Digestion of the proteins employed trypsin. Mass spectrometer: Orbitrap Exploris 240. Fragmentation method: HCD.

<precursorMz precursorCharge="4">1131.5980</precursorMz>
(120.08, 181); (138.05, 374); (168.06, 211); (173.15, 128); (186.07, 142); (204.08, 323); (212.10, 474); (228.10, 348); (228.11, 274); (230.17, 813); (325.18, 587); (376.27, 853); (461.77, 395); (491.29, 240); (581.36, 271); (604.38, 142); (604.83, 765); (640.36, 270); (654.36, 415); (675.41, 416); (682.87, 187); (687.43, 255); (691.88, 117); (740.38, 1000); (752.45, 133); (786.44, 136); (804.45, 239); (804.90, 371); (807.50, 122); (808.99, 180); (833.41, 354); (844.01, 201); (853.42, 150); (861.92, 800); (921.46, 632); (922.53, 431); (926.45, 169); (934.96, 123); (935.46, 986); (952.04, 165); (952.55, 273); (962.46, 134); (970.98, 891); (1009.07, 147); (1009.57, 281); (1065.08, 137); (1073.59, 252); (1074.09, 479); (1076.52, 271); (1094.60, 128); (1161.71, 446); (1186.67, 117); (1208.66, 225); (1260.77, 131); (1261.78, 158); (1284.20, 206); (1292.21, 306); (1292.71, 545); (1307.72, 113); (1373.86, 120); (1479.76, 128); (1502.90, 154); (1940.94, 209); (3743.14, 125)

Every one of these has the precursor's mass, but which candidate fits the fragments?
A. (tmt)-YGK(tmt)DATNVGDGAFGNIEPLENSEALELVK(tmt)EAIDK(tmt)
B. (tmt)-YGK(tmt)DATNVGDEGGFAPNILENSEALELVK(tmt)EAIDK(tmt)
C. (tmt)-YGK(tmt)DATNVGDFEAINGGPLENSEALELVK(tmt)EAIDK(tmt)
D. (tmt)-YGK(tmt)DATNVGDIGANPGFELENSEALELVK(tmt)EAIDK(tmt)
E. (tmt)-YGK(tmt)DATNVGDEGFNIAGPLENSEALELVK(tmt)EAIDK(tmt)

B. The number of matched b and y ions is 24 for A, 32 for B, 25 for C, 24 for D and 26 for E.

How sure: 0.99
Labelled peaks:
120.08	imm. F
212.10	PN internal
230.17	whole tag
325.18	PNI internal
376.27	y1
461.77	b4++
491.29	y2
581.36	y6++
604.38	y3
604.83	b7++
654.36	b8++
675.41	y4
682.87	b9++
687.43	y8++
740.38	b10++
786.44	y5-H2O
804.45	y5
804.90	b11++
807.50	b3
833.41	b12++
844.01	y11++
853.42	b13-NH3++
861.92	b13++
922.53	b4
926.45	b14-H2O++
935.46	b14++
952.04	y13++
952.55	y13++ M+1
962.46	b15-NH3++
970.98	b15++
1009.07	y14++
1009.57	y14++ M+1
1073.59	y15++
1074.09	y15++ M+1
1076.52	b17++
1094.60	b6
1161.71	y6
1186.67	y17++
1208.66	b7
1260.77	y7
1261.78	y7 M+1
1292.21	y19++
1292.71	y19++ M+1
1307.72	b8
1373.86	y8
1479.76	b10
1502.90	y9
1940.94	b15